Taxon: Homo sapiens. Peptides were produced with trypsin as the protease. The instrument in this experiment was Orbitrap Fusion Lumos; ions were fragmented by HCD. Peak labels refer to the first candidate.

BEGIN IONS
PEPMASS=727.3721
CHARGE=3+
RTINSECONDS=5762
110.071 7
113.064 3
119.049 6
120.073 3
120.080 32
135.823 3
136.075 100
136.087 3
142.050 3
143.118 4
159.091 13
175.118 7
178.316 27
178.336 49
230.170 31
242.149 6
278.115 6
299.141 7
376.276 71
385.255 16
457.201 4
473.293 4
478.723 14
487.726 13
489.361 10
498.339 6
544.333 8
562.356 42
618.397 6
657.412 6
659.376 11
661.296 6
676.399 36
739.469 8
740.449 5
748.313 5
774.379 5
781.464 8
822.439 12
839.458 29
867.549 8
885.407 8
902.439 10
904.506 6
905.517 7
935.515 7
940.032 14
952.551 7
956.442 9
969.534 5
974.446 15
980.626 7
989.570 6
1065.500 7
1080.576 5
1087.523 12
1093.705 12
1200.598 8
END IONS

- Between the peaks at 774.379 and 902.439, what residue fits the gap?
  It works out to 128.060, which fits glutamine (Q) (residue mass 128.059).

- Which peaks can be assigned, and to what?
  120.080 (Imm-F), 136.075 (Imm-Y), 159.091 (Imm-W), 230.170 (tag ion), 242.149 (int LQ), 278.115 (int YN), 376.276 (y1), 562.356 (y2), 659.376 (y3-NH3), 661.296 (b7), 676.399 (y3), 774.379 (b8), 822.439 (y4-NH3), 839.458 (y4), 885.407 (b9-NH3), 902.439 (b9), 935.515 (y5-NH3), 952.551 (y5), 1065.500 (b10)

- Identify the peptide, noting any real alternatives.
  FGIGDGNLQYYLYNWK[+229.1629] [99%]

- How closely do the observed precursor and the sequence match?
  The error is +0.2 ppm relative to the theoretical m/z of 727.3720.

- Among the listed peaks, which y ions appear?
  y1, y2, y3, y4 and y5.

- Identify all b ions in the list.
  b7, b8, b9 and b10.

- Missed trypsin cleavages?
  Missed cleavages: none.